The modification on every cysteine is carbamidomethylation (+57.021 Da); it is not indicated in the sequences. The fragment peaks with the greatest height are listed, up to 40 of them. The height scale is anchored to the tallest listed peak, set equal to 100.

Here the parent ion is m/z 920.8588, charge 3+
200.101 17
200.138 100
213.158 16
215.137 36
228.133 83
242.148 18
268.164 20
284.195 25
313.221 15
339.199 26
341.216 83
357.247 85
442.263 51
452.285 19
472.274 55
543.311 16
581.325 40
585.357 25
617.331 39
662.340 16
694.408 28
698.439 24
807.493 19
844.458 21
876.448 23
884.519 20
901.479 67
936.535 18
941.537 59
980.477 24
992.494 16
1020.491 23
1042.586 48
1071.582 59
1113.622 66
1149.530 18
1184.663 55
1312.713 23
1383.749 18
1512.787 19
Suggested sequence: NLLTPGIALELLEAQAATGWIIDPIK (secure, 99%)
PTMs: none
Precursor mass error: +2.6 ppm
Explained intensity: 70%
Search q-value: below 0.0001
Species: Sparus aurata
Observed mass: 2759.555 Da
Residues the ladder does not order: N1-L2, P5-L12, P24-K26
Interpreted peaks: 200.101 -> int AQ | 200.138 -> a(2) | 215.137 -> int LT | 228.133 -> b(2) | 242.148 -> int GIA | 268.164 -> int PGI | 313.221 -> a(3) | 339.199 -> int PGIA | 341.216 -> b(3) | 357.247 -> y(3) | 442.263 -> b(4) | 452.285 -> int PGIAL | 472.274 -> y(4) | 581.325 -> int PGIALE | 585.357 -> y(5) | 698.439 -> y(6) | 884.519 -> y(7) | 941.537 -> y(8) | 1042.586 -> y(9) | 1113.622 -> y(10) | 1184.663 -> y(11) | 1312.713 -> y(12) | 1383.749 -> y(13) | 1512.787 -> y(14)

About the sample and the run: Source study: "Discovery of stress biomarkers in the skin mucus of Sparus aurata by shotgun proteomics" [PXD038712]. The sample analysed here came from Sparus aurata. Conditions of this sample: material: skin mucus; treatment: hypoxia. Protein digestion was performed with trypsin. For these measurements the instrument was Q Exactive.